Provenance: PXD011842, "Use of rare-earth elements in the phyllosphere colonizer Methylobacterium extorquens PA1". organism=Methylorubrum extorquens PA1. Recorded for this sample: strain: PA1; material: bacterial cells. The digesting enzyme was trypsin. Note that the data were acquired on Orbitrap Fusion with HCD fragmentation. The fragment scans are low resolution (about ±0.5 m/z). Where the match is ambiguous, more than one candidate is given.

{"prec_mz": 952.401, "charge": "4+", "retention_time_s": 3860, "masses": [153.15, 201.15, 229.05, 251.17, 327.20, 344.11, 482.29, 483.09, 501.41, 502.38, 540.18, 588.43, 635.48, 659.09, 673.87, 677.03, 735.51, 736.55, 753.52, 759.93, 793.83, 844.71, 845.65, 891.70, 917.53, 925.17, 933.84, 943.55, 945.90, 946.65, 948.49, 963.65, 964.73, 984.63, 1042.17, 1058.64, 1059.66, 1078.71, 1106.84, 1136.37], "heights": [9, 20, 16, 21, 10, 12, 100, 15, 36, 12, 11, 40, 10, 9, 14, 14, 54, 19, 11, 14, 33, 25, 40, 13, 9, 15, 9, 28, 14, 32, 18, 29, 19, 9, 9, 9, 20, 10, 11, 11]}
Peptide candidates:
1. WKVGDEVIVHC[Carbamidomethyl]NQDDGDDEEC[Carbamidomethyl]NGGDPMFSPTQR - probable
Modified residues: carbamidomethylation on C11 and carbamidomethylation on C21; Molecular formula: C156H232N46O60S3; Theoretical neutral mass: 3805.5679 Da; Share of listed intensity explained: 49%; Cleavages seen: 9 of 32; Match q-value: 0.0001; Source protein: Alcohol dehydrogenase (adhA, Q49134); Location: 120-152; Organism: Methylorubrum extorquens; Neutral mass: 3805.575 Da; Order not fixed by the main ion series: W1-D17, E20-G23, P26-M27, P30-R33
Annotated peaks:
* 482.29 = y8^2+
* 735.51 = y6
* 588.43 = y5
* 501.41 = y4
* 963.65 = y8
* 251.17 = y4^2+
* 964.73 = y8 M+1
* 736.55 = y6 M+1
* 891.70 = b23^3+
* 502.38 = y4 M+1
* 540.18 = y9^2+
* 1106.84 = b19^2+
* 1078.71 = y9
* 1042.17 = b18^2+
* 984.63 = b17^2+